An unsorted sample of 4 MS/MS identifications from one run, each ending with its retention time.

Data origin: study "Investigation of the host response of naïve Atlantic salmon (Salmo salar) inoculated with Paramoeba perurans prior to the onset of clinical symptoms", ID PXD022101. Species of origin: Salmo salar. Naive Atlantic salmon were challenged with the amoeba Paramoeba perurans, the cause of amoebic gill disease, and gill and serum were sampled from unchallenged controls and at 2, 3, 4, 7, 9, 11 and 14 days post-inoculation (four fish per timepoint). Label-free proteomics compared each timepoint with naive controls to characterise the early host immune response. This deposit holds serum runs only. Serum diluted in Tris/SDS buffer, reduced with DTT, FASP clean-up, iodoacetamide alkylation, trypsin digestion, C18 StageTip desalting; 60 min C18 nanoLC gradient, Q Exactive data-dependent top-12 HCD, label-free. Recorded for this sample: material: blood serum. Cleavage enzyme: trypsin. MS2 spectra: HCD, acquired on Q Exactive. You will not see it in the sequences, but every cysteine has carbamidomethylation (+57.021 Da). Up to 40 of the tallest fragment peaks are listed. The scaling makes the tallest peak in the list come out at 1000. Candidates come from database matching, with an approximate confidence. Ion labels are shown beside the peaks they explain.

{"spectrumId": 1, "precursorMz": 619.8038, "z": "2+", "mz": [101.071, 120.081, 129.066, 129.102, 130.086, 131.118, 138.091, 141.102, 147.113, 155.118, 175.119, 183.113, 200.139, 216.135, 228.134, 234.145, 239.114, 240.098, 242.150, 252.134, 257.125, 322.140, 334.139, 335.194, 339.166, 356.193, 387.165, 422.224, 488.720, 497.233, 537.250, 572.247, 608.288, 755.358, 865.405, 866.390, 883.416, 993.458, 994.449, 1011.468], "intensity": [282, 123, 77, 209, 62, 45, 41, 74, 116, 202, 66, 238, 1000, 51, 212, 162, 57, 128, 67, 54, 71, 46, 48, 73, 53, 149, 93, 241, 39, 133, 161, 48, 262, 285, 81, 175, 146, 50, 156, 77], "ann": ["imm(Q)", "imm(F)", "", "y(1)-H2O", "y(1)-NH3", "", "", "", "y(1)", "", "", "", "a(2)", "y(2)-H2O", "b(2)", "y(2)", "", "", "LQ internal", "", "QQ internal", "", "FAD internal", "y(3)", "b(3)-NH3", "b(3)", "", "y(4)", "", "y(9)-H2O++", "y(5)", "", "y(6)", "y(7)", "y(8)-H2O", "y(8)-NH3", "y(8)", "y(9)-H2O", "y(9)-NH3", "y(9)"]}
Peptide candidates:
1. NLQQFADSTSK, 0.99
RT (min): 21.6

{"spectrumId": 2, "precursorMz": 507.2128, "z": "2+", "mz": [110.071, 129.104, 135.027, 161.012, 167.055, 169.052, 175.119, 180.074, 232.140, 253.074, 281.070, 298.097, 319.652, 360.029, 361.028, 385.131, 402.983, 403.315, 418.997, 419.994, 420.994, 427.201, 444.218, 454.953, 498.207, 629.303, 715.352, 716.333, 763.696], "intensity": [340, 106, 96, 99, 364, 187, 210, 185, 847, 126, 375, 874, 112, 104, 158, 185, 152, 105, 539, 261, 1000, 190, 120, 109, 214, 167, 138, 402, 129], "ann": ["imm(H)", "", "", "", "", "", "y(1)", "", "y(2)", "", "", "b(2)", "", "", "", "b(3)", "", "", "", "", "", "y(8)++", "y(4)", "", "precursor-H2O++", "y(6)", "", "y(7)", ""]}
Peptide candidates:
1. CHSANPN[Deamidated]GR, 0.99
RT (min): 0.3

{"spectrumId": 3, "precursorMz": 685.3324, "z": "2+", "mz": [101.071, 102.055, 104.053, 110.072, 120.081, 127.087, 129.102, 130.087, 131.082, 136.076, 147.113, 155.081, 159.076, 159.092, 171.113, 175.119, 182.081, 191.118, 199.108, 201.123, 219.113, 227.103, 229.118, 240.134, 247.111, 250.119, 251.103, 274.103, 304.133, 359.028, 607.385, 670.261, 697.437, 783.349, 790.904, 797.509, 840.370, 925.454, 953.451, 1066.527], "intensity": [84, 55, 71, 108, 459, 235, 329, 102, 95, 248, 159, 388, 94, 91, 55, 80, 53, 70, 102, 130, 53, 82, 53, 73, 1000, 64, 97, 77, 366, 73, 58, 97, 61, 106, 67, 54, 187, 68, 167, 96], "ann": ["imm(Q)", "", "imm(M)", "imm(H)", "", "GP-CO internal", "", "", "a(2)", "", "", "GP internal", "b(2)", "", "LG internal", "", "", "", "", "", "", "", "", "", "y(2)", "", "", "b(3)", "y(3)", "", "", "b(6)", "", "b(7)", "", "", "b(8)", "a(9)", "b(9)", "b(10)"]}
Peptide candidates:
1. SADMQHLGILGPM, 0.99
RT (min): 42.6

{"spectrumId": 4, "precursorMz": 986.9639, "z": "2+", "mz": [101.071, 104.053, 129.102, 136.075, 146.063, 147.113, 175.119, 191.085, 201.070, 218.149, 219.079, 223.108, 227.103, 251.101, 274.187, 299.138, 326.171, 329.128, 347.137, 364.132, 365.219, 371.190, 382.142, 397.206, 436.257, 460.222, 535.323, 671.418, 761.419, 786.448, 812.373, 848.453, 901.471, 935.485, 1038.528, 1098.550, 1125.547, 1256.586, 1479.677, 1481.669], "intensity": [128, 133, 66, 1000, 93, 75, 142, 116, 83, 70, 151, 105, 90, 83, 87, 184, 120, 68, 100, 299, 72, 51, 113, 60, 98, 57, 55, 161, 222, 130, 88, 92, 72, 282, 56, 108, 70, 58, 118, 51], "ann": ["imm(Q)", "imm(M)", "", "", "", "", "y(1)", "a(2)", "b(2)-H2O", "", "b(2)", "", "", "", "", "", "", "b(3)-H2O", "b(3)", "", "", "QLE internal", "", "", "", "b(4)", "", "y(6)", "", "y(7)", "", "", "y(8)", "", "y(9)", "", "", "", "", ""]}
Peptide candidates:
1. MSQLEQMSHDN[Deamidated]GNLVLR, 0.98
RT (min): 32.7